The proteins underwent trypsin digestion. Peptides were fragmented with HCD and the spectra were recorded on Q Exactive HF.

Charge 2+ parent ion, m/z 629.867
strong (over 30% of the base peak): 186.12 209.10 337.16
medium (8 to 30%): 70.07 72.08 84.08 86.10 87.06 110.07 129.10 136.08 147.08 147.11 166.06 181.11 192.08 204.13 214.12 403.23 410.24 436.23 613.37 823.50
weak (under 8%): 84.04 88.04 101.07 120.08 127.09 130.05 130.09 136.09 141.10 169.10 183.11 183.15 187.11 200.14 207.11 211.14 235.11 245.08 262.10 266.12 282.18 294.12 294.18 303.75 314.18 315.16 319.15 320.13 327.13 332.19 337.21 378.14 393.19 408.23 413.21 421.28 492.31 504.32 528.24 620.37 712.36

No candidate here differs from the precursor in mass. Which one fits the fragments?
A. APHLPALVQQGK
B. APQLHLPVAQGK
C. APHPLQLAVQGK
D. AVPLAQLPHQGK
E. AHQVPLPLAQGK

Option: E; peptide: AHQVPLPLAQGK. Ion matches (b and y): 4 for A, 6 for B, 4 for C, 3 for D and 9 for E.

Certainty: 99%
Labelled peaks:
y1+: 147.11
y2+: 204.13
y3+: 332.19
y4+: 403.23
y6+: 613.37
y8+: 823.50
b2+: 209.10
b3+: 337.16
b4+: 436.23
y1-H2O+: 129.10
y1-NH3+: 130.09
y2-H2O+: 186.12
y2-NH3+: 187.11
y3-H2O+: 314.18
y3-NH3+: 315.16
b3-H2O+: 319.15
b3-NH3+: 320.13
a2+: 181.11
a4+: 408.23
internal PL-CO: 183.15
internal PL: 211.14
internal HQ: 266.12
internal PLA: 282.18
internal PLAQ: 410.24
internal PLPL: 421.28
internal PLPLA: 492.31
internal PLPLAQ: 620.37
immonium P: 70.07
immonium V: 72.08
immonium Q-NH3: 84.04
immonium K-NH3: 84.08
immonium L/I: 86.10
immonium Q: 101.07
immonium H: 110.07